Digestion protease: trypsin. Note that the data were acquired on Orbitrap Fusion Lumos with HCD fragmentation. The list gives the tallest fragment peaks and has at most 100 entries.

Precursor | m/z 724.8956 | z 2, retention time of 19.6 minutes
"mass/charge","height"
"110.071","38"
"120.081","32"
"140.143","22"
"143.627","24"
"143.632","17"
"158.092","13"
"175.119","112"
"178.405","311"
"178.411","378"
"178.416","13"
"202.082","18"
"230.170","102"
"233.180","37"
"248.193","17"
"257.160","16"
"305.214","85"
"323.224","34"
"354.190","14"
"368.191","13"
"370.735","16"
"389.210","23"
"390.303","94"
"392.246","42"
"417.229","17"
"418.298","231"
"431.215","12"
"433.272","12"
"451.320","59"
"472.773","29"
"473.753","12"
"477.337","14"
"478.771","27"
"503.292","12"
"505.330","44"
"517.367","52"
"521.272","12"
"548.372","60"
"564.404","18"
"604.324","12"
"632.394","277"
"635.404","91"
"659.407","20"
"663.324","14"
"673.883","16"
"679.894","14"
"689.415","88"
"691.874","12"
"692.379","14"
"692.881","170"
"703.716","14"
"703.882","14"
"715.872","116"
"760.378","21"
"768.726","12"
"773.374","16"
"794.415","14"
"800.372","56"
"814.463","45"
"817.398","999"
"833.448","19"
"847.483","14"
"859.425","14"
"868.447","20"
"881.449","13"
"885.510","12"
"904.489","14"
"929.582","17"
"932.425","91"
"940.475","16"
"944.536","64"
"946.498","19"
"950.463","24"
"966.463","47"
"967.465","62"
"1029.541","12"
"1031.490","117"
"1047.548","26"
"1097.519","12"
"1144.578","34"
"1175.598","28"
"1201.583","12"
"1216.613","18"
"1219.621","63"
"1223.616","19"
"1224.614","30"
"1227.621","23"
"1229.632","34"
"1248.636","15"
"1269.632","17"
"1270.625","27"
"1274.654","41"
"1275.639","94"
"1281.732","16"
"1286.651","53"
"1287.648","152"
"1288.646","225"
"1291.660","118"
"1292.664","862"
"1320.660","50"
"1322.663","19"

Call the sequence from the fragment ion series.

Precursor: m/z 724.8956; charge: 2+; neutral mass: 1447.777 Da.

From a start of water plus a proton (19.018), the y ions read from the C-terminal end:
y1 175.119: +156.101 = R
y ion 503.292: +328.173 = a gap that this step does not resolve
y ion 663.324: +160.032 = C(+57.02)
y ion 760.378: +97.054 = P
y ion 817.398: +57.020 = G
y ion 932.425: +115.027 = D
y ion 1031.490: +99.065 = V
Subtract the last y ion from the whole peptide (MH+): 417.29 = L/I with the terminal +304.21

The b series goes from the N-terminus, and its starting value is a proton (1.007):
b1 418.298: +417.291 = L/I with the terminal +304.21
b2 517.367: +99.069 = V
b3 632.394: +115.027 = D
b4 689.415: +57.021 = G
b6 946.498: +257.083 = a gap that fits C(+57.02) + P, or E + Q (order open)
b7 1047.548: +101.050 = T
b8 1175.598: +128.050 = Q
What is left from the last b ion to MH+ less water: 255.18 = a gap that fits R + V (order open)

The complement of y 175.119 lies 99.07 from b 1175.598: V

For the matched peptide, (+304.21)-LVDGPC(+57.02)TQVR, the calculated mass is 1447.778 Da. The ladders do not distinguish L from I.

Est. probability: 0.99
Interpreted peaks:
817.398,y7
632.394,b3
418.298,b1
1031.490,y9
175.119,y1
390.303,a1
932.425,y8
689.415,b4
305.214,tag ion
800.372,y7-NH3
517.367,b2
1175.598,b8
1047.548,b7
760.378,y6
946.498,b6
257.160,y2-NH3
663.324,y5
158.092,y1-NH3
1029.541,b7-H2O
503.292,y4